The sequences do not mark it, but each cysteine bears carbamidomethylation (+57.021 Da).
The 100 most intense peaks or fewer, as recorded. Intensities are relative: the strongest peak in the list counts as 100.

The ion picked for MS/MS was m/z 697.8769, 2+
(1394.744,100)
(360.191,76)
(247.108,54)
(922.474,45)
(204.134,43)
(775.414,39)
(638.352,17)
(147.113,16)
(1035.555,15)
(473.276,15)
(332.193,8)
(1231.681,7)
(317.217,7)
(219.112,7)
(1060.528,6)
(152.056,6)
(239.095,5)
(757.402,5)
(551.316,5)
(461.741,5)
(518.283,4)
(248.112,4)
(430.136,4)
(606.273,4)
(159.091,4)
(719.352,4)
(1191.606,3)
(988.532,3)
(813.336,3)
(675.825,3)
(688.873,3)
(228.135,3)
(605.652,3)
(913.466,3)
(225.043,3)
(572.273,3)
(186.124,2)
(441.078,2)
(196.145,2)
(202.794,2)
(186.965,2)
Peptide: [Delta:H(2)C(2)]-YGLLFHSSFIGK [70%]
Peak identities: y1 = 147.113, y2-18 = 186.124, y2 = 204.134, a2 = 219.112, b2 = 247.108, b2+i = 248.112, y3 = 317.217, a3 = 332.193, b3 = 360.191, y8^2 = 461.741, b4 = 473.276, y9^2 = 518.283, y5 = 551.316, y6 = 638.352, precursor-18^2 = 688.873, b6 = 757.402, y7 = 775.414, b8-18 = 913.466, y8 = 922.474, y9 = 1035.555, b9-18 = 1060.528, b10 = 1191.606, precursor = 1394.744

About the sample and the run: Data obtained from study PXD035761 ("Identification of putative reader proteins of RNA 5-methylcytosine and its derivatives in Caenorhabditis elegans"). The sample originates from Caenorhabditis elegans. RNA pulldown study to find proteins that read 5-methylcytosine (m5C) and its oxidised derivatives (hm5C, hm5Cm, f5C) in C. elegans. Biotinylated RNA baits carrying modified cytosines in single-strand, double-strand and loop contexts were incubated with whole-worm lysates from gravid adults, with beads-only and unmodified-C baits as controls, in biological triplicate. Experimental condition: material: whole worm lysate, RNA bait pulldown; time: gravid adult; medium: NGM plates with E. coli HB101. Enzyme used for proteolysis: trypsin. What were the spectra measured on? Q Exactive. Fragments with a clear isotope pattern were recalculated as singly charged ions.